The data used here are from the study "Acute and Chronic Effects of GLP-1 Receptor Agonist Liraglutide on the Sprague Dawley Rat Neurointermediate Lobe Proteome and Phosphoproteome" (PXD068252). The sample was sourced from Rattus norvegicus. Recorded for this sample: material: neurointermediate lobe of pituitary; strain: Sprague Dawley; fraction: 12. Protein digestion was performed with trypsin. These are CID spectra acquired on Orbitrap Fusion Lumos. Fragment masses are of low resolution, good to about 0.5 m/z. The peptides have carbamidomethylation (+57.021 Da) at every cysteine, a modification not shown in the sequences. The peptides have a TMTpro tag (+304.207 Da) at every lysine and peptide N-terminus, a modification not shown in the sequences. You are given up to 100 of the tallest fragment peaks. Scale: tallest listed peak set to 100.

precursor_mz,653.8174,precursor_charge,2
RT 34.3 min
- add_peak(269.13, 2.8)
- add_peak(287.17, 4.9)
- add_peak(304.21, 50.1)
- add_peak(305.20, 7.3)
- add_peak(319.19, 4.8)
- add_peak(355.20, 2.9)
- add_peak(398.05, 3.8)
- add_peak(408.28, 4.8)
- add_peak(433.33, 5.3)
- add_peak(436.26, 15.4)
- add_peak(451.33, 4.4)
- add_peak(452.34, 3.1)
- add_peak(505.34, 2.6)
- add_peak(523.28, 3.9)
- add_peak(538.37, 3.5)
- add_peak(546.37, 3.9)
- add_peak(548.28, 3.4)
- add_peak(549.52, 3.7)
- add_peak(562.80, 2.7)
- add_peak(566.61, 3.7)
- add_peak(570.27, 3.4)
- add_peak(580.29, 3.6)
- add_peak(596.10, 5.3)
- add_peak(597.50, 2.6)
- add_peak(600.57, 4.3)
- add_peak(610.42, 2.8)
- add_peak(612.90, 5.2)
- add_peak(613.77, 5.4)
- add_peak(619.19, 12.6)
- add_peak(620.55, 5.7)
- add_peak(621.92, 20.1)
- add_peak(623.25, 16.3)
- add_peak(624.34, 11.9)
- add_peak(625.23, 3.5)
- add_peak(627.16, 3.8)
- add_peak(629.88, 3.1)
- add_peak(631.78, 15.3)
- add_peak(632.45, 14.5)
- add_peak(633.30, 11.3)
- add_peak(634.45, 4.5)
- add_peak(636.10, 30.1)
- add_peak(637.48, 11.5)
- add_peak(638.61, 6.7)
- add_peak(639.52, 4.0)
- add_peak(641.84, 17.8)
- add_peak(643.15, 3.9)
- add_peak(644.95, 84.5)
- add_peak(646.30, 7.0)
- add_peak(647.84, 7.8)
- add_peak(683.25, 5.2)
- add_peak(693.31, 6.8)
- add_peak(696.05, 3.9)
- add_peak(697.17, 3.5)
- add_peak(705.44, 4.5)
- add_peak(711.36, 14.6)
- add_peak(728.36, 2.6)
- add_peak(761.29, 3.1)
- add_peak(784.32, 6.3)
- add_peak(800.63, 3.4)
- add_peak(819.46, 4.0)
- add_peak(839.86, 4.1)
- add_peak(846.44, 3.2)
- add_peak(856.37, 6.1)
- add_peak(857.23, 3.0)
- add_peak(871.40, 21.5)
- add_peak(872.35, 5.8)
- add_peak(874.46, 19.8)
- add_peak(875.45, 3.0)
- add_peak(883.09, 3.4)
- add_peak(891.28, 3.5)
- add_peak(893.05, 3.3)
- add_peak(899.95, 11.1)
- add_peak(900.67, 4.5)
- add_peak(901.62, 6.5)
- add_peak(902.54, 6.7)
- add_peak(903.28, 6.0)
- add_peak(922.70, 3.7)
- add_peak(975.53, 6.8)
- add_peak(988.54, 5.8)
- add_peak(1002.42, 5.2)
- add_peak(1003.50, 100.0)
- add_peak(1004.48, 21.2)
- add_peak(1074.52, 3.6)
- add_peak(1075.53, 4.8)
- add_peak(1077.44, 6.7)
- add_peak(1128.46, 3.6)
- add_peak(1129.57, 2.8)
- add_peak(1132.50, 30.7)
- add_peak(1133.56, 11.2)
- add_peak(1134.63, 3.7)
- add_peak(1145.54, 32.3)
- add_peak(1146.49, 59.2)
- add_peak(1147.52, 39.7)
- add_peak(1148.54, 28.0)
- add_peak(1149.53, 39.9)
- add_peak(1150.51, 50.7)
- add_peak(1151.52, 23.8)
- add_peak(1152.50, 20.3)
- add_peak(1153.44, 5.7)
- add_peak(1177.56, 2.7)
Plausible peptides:
1. MSTSYEER (confidence 0.99)
Modifications: only the fixed ones; Chemical formula: C48[13C]7H88N12[15N]2O20S; Matched intensity: 39%; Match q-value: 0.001; Protein match: WD repeat-containing protein 7 (Wdr7, Q9ERH3); Organism: Rattus norvegicus; Stretches of unproven order: none
Fragment ions:
- 287.17: y2-NH3
- 304.21: y2
- 408.28: a1
- 433.33: y3
- 436.26: b1
- 505.34: b2-H2O
- 523.28: b2
- 624.34: b3
- 625.23: b3 M+1
- 644.95: parent-H2O^2
- 693.31: b4-H2O
- 711.36: b4
- 784.32: y6
- 856.37: b5-H2O
- 857.23: b5-H2O M+1
- 871.40: y7
- 872.35: y7 M+1
- 874.46: b5
- 875.45: b5 M+1
- 975.53: a6
- 1003.50: b6
- 1004.48: b6 M+1
- 1132.50: b7
- 1133.56: b7 M+1